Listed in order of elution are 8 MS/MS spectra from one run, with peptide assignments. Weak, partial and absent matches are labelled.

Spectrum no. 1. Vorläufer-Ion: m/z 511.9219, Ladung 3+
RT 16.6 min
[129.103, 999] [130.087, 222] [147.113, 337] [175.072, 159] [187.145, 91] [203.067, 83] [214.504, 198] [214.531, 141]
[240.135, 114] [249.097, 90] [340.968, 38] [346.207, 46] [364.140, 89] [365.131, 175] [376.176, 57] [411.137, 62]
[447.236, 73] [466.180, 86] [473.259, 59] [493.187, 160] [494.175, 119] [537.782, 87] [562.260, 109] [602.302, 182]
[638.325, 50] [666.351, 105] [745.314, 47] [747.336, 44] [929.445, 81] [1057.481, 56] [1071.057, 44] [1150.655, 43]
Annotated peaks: {"129.103": "y1-H2O+", "130.087": "y1-NH3+", "147.113": "y1+", "175.072": "a2+", "203.067": "b2+", "346.207": "y3+", "473.259": "y8++", "537.782": "y9++", "602.302": "y10++", "666.351": "y11++"}
Possible sequences: {"DSKEENRSEIAQK": 0.98}
Formula: C61H104N20O26; Matched intensity: 54%; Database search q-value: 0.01

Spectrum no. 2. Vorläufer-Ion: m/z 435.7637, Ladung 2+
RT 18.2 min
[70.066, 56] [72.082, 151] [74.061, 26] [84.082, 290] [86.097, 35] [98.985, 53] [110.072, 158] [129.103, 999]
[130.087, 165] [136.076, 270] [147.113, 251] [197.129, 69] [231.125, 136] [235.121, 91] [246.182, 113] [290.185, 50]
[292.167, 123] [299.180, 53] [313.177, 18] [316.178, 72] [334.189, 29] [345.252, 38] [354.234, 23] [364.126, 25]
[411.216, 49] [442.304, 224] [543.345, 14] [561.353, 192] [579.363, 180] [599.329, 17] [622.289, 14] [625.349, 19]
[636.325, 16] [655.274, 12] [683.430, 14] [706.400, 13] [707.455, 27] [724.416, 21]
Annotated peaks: none
Possible sequences: unassigned

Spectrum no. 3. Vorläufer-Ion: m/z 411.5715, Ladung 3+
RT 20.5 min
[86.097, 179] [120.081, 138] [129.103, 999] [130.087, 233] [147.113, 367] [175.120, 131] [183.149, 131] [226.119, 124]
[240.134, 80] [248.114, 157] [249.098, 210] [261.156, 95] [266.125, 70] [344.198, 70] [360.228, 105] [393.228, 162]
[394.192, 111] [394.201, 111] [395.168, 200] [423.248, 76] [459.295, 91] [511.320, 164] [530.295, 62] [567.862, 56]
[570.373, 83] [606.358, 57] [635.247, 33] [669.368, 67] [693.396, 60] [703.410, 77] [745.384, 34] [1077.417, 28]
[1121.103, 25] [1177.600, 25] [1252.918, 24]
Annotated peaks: {"120.081": "Imm-F", "129.103": "y1-H2O+", "130.087": "y1-NH3+", "147.113": "y1+", "261.156": "y2+", "344.198": "internal-PFV", "360.228": "y3+", "459.295": "y4+", "530.295": "b5+", "606.358": "y5+", "703.410": "y6+"}
Possible sequences: {"KGSEKPFVVNK": 0.98}
Formula: C56H93N15O16; Matched intensity: 50%; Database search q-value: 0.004

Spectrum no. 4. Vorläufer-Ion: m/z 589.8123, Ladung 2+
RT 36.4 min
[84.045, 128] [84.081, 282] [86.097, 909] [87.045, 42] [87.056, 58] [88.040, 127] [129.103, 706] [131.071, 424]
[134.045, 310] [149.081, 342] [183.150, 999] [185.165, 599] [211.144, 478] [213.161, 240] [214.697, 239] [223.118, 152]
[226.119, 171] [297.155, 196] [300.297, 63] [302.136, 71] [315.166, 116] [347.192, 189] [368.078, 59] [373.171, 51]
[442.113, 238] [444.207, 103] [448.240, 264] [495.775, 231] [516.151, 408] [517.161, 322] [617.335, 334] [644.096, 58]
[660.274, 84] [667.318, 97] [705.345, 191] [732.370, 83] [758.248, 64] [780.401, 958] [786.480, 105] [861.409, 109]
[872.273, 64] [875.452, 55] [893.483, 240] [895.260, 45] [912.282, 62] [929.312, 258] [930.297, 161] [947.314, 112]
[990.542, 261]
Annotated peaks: {"86.097": "Imm-L/I", "87.056": "Imm-N", "495.775": "y8++", "617.335": "y5+", "780.401": "y6+", "893.483": "y7+", "990.542": "y8+"}
Possible sequences: {"STPIYTNNLR": 0.80}

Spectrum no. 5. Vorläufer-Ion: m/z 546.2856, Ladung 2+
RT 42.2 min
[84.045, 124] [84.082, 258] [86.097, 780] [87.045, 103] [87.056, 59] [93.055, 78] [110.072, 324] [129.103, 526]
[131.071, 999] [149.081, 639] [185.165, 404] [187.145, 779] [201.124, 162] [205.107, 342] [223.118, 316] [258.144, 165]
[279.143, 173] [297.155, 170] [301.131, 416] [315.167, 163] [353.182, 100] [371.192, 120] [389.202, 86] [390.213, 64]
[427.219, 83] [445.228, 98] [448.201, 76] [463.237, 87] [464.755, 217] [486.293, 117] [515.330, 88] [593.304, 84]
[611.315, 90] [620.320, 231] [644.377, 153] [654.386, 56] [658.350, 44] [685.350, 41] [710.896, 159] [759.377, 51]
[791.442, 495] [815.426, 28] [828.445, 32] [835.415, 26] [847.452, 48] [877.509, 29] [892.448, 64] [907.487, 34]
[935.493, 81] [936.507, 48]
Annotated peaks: {"84.045": "Imm-E-H2O", "86.097": "Imm-L/I", "87.056": "Imm-N", "110.072": "Imm-H", "301.131": "b2+", "448.201": "b3+", "464.755": "y7++", "515.330": "y4+", "644.377": "y5+", "791.442": "y6+"}
Possible sequences: {"YHFEIINR": 0.65}

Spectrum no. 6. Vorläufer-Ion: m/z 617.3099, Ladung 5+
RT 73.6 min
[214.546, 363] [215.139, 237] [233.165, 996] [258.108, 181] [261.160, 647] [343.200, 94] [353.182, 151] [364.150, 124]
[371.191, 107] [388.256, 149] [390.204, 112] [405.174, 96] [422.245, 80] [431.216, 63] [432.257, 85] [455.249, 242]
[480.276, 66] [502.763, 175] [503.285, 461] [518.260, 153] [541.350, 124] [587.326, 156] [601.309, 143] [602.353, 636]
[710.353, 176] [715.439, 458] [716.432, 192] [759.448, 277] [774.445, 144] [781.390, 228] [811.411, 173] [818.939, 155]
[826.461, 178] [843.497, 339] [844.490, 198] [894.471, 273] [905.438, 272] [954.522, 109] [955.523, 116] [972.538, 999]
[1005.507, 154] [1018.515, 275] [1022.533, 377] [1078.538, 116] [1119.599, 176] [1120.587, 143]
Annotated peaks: none
Possible sequences: no peptide assigned
Several fragments fit a peptide of similar m/z: LFEQIVDQIK, 2+, precursor 616.85. Ions: b2+ 261.160, y3+ 388.256, b3+ 390.204, y4+ 503.285, b4+ 518.260, y5+ 602.353, y6+ 715.439, y7+ 843.497, y8+ 972.538, y9+ 1119.599

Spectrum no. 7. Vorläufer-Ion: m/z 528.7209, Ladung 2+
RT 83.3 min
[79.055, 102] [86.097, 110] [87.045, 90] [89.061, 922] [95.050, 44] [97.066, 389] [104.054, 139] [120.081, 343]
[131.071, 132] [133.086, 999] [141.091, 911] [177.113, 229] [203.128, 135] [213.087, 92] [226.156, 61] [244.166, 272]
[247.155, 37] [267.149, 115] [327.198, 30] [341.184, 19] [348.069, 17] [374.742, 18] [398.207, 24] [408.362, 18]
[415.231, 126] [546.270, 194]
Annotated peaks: none
Possible sequences: none found

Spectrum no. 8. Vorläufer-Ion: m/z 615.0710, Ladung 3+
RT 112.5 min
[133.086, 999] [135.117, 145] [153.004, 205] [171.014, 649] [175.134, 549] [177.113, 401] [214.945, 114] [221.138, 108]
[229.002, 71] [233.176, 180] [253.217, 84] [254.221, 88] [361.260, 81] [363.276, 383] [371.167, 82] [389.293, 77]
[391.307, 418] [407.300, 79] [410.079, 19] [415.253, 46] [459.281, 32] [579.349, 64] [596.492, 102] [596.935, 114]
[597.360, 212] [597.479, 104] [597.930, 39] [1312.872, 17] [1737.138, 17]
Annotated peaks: none
Possible sequences: unassigned

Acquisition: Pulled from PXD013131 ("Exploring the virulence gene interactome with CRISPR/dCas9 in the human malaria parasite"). In terms of species, the sample is from Plasmodium falciparum 3D7. Formaldehyde cross-linked ring-stage parasites, nuclear chromatin sonicated, anti-HA immunoprecipitation of dCas9-3HA, on-bead trypsin/LysC digestion, C18 StageTip desalting; nanoLC-MS/MS data-dependent label-free on Q Exactive HF-X. Experimental condition: strain: 3D7. Peptides were generated by digestion with trypsin. The measurements used Q Exactive HF-X as the mass spectrometer and HCD for fragmentation.